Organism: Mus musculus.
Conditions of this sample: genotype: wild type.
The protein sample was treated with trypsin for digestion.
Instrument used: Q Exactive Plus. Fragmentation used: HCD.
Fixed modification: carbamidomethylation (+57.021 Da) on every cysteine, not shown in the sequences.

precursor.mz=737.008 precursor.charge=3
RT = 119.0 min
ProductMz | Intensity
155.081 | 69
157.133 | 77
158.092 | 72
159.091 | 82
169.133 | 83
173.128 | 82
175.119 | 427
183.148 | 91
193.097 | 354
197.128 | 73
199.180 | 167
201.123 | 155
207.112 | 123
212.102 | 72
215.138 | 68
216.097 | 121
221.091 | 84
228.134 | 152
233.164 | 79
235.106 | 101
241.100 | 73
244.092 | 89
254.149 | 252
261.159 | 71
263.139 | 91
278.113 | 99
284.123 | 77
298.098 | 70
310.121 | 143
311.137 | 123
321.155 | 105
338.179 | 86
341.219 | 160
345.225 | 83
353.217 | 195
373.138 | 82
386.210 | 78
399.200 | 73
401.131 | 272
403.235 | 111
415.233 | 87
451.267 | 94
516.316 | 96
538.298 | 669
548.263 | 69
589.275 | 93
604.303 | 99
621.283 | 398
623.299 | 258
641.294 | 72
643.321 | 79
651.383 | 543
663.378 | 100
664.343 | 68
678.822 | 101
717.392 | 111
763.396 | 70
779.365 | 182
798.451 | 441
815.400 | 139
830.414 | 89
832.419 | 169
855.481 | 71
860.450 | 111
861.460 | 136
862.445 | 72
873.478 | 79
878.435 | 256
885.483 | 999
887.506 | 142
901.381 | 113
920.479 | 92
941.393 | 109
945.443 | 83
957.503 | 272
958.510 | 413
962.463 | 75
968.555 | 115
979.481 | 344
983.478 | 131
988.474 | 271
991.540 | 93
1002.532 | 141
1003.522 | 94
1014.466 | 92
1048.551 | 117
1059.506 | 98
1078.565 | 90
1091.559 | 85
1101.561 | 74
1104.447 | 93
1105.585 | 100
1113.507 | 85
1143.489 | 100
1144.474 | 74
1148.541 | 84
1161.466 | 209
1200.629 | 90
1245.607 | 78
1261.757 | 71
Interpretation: GYGICHGTSGNGYSFLSLYR
Probability correct: 99%
Modifications: only the fixed ones
Chemical formula: C98H141N27O30S
Calculated monoisotopic mass: 2208.0058 Da
Bond coverage: 11 of 19
Species: Mus musculus
Neutral mass: 2208.002 Da
Order taken from the database: G1-Y2, I4-N11
Fragment ions:
y1 +R: 175.12
y2 +Y: 338.18
y3 +L: 451.27
y4 +S: 538.30
y5 +L: 651.38
y6 +F: 798.45
y7 +S: 885.48
y8 +Y: 1048.55
b2 +GY: 221.09
b3 +G: 278.11
b11: 1104.45
b12 +G: 1161.47
y1-NH3: 158.09
y2-NH3: 321.16
a2: 193.10
Likely co-fragmented peptide: LGEHNIDVLEGNEQFINAAK (3+, m/z 737.70): y5 516.32, y6 663.38, b6 664.34, b7 779.37, b8 878.44, y8 920.48